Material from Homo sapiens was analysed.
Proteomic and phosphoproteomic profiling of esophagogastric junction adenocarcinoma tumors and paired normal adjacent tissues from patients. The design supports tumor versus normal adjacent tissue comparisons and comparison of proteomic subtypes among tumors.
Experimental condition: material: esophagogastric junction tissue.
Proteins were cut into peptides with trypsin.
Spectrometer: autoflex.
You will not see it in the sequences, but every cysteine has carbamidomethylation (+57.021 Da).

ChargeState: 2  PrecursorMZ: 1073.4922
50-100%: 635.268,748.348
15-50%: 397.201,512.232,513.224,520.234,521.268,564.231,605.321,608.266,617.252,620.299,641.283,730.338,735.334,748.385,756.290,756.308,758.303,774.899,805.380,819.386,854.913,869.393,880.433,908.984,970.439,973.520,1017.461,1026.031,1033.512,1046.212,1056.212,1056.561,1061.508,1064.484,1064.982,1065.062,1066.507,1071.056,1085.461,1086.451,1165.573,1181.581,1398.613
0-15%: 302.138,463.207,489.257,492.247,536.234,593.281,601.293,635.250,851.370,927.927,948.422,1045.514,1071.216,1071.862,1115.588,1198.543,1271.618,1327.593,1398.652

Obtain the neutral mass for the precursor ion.
The m/z less the proton mass (1.00728), all multiplied by 2, is 2144.970 Da.

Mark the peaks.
{"y3": 397.201, "y4": 512.232, "a5": 536.234, "b5": 564.231, "b6-H2O": 617.252, "b6": 635.268, "y5": 641.283, "b7-H2O": 730.338, "b7": 748.348, "y6": 756.308, "b8": 819.386, "y7-H2O": 851.370, "y7": 869.393, "b9": 948.422, "y8": 970.439, "a10": 1033.512, "b10": 1061.508, "precursor-H2O++": 1064.484, "precursor-NH3++": 1064.982, "y9": 1085.461, "y10": 1198.543, "y11": 1327.593, "y12": 1398.613}

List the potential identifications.
- TAFDEAIAELDTLN[+0.9840]EDSYK | 98%